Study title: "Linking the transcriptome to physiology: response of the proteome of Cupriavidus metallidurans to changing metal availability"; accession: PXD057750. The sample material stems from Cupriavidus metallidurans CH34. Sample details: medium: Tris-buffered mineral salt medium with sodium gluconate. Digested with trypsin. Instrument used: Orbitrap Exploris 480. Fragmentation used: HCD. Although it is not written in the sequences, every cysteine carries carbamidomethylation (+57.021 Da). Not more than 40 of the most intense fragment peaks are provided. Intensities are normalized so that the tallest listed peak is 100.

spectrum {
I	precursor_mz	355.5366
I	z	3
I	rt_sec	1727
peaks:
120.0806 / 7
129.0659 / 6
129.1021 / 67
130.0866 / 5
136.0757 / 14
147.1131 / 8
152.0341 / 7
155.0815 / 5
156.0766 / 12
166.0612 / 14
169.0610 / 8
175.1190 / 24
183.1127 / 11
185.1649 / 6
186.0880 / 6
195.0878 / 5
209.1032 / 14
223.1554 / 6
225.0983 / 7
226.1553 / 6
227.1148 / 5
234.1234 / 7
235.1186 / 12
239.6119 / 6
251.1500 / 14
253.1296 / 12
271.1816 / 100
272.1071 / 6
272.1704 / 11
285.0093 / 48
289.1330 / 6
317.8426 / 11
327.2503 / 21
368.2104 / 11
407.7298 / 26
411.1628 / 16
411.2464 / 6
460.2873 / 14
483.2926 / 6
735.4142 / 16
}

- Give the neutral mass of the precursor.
  1063.588 Da, the result of (m/z minus 1.00728) times 3.

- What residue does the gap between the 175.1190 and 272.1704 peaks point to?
  It works out to 97.0514, which fits proline (P) (residue mass 97.0528).

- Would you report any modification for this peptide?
  No, none.

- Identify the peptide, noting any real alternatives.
  - LHASDLRPR (prob. 95%)

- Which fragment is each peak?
  y1 at 175.1190; a2 at 223.1554; b2 at 251.1500; y4++ at 271.1816; y2 at 272.1704; y8+++ at 317.8426; y7++ at 407.7298; internal HASD at 411.1628; y3-NH3 at 411.2464